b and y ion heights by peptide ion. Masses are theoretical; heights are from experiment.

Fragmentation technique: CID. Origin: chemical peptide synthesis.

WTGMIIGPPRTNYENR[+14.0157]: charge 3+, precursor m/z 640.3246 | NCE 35
216.614/1 [y3^2],288.134/6 [b2],303.178/3 [y2],345.156/1 [b3],476.196/3 [b4],532.268/1 [y8^2],555.300/1 [b10^2],580.794/29 [y9^2],589.280/9 [b5],595.283/2 [y4]
609.305/69 [y10^2],665.847/49 [y11^2],702.364/9 [b6],709.326/1 [y5],722.389/30 [y12^2],759.386/5 [b7],787.909/7 [y13^2],808.898/2 [b14^2],816.420/100 [y14^2],866.944/16 [y15^2]

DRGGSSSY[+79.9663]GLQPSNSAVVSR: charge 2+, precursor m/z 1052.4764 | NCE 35
361.219/3 [y3],460.288/2 [y4],473.210/1 [b5],531.325/2 [y5],560.242/1 [b6],618.357/3 [y6],686.780/2 [b13^2],732.400/3 [y7],819.432/2 [y8],872.370/2 [b17^2]
888.402/2 [y17^2],890.304/2 [b8],916.485/54 [y9],947.325/2 [b9],994.963/100 [y19^2],1044.543/4 [y10],1060.410/2 [b10],1157.627/2 [y11],1188.468/35 [b11],1214.649/7 [y12]
1457.678/2 [y13],1486.596/3 [b14],1544.710/4 [y14],1631.742/3 [y15],1718.775/2 [y16],1743.733/4 [b17],1775.796/2 [y17],1832.818/5 [y18],1842.802/4 [b18]

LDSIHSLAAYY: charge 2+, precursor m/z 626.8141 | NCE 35
182.081/10 [y1],229.118/3 [b2],316.150/1 [b3],345.145/65 [y2],416.182/9 [y3],419.227/2 [b8^2],454.745/6 [b9^2],469.243/1 [y8^2],487.219/10 [y4],512.759/2 [y9^2]
536.277/74 [b10^2],566.293/6 [b5],570.272/2 [y10^2],600.303/2 [y5],653.325/2 [b6],687.335/2 [y6],766.409/12 [b7],824.394/3 [y7],837.446/30 [b8],908.484/100 [b9]
1024.510/5 [y9],1071.547/64 [b10]

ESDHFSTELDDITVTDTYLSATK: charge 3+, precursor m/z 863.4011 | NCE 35
248.160/1 [y2],319.198/6 [y3],406.230/21 [y4],519.314/9 [y5],523.725/2 [b9^2],549.787/2 [y10^2],581.238/2 [b10^2],600.311/6 [y11^2],616.236/2 [b5],638.752/24 [b11^2]
656.853/3 [y12^2],682.377/14 [y6],695.294/29 [b12^2],703.268/1 [b6],714.367/1 [y13^2],745.818/36 [b13^2],783.425/14 [y7],795.352/28 [b14^2],804.316/2 [b7],828.422/10 [y15^2]
845.876/42 [b15^2],898.452/41 [y8],903.389/11 [b16^2],933.358/4 [b8],953.913/14 [b17^2],986.984/1 [y18^2],999.499/100 [y9],1035.445/13 [b18^2],1046.443/3 [b9],1060.518/1 [y19^2]
1091.987/41 [b19^2],1098.568/32 [y10],1135.503/20 [b20^2],1161.469/8 [b10],1171.021/8 [b21^2],1199.615/41 [y11],1221.545/20 [b22^2],1276.496/12 [b11],1312.699/1 [y12],1389.580/9 [b12]
1490.628/2 [b13]